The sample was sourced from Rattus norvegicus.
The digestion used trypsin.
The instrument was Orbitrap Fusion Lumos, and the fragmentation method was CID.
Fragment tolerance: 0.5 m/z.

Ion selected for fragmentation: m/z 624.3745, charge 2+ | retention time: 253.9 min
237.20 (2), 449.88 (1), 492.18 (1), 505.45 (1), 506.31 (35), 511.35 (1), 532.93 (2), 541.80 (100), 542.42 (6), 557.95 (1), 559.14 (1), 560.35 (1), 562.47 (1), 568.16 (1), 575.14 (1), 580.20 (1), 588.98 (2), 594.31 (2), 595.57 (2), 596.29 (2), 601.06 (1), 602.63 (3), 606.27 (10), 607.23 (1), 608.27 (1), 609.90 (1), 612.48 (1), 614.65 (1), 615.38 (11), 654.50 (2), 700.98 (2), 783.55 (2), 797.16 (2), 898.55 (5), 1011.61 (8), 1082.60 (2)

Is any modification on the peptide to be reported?
Yes, report a TMT 6/10/11-plex tag on the N-terminus.

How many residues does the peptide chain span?
Residue count: 9.

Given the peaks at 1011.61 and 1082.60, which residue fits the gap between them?
Spacing 70.99 -> alanine (A), residue mass 71.04.

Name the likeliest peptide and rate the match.
[TMT6plex]-VVLLEDLAF (confidence 99%)

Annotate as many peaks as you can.
- y2, 237.20
- y5, 594.31
- parent-H2O++, 615.38
- b4, 654.50
- b5, 783.55
- b6, 898.55
- b7, 1011.61
- b8, 1082.60